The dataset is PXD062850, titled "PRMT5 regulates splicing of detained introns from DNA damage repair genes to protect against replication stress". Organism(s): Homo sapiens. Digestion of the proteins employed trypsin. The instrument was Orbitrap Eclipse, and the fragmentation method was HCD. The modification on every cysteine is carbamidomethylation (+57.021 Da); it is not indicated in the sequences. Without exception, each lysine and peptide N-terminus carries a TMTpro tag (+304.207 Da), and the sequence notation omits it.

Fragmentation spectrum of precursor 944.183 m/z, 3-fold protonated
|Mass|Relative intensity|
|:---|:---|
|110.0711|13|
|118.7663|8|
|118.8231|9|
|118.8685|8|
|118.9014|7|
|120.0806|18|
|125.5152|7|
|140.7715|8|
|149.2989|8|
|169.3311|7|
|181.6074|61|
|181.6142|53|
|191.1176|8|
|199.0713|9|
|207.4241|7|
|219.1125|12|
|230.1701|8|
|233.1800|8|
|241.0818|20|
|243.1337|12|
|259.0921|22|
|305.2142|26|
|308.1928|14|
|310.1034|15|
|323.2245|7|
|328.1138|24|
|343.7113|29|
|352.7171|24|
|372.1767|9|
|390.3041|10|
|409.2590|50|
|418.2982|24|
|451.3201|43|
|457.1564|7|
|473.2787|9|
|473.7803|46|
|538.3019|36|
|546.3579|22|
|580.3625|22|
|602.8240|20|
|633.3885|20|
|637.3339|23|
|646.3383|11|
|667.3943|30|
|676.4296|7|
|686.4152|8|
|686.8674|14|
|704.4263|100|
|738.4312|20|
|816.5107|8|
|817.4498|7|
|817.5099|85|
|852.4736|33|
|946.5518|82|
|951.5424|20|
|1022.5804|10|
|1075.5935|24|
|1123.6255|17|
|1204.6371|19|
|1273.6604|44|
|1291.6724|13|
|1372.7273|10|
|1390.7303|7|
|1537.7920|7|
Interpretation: IQSALEEESVFAVTAVNASEK
Confidence: confident, 99%
Intensity explained: 58%
Bonds covered: 18 of 20
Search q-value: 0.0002
Protein: Nuclear pore complex protein Nup107 (NUP107, P57740)
Species: Homo sapiens
Observed mass: 2829.527 Da
Order taken from the database: F11-V13
Ions assigned:
- b4, 704.4263
- b5, 817.5099
- b6, 946.5518
- b9-H2O, 1273.6604
- y1, 451.3201
- y5, 852.4736
- y3, 667.3943
- whole tag, 305.2142
- b7, 1075.5935
- b1, 418.2982
- y2, 580.3625
- b2, 546.3579
- int. EE, 259.0921
- int. EE-H2O, 241.0818
- y6, 951.5424
- b3, 633.3885
- y4, 738.4312
- b8, 1204.6371
- imm F, 120.0806
- y8, 1123.6255
- b9, 1291.6724
- int. FA, 219.1125
- int. LE, 243.1337
- b10-H2O, 1372.7273
- y7, 1022.5804
- a1, 390.3041
- int. LEE, 372.1767
- b4-H2O, 686.4152
- int. FA-CO, 191.1176
- b10, 1390.7303
- a4, 676.4296